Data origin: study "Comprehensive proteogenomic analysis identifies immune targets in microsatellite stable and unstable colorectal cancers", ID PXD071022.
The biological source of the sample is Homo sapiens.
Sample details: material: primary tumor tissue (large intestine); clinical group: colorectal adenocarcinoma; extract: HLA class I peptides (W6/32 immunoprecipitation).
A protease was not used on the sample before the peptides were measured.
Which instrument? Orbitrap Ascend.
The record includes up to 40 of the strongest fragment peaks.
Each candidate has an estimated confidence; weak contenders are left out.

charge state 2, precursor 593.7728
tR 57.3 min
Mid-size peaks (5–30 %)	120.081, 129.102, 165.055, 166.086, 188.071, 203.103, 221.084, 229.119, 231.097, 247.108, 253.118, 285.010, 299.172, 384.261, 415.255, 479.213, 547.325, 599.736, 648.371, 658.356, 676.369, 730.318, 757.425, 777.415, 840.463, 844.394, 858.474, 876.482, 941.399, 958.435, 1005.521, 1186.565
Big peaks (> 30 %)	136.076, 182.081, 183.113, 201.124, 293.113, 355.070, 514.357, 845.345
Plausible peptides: {"EVLDNHPESF": 0.99}
Modified residues: none
Precursor error: +0.7 ppm
From protein: Leucine-rich repeat serine/threonine-protein kinase 2 (LRRK2, Q5S007)
Position in protein: 1753-1762
Species: Homo sapiens
Measured neutral mass: 1185.531 Da
Order not shown by the fragments: E1-V2, N5-H6, P7-E8
Peak identities:
a2	201.124
y7	845.345
y8	958.435
b2	229.119
y1	166.086
immonium F	120.081
y6	730.318
y4	479.213
y2	253.118
y8-17	941.399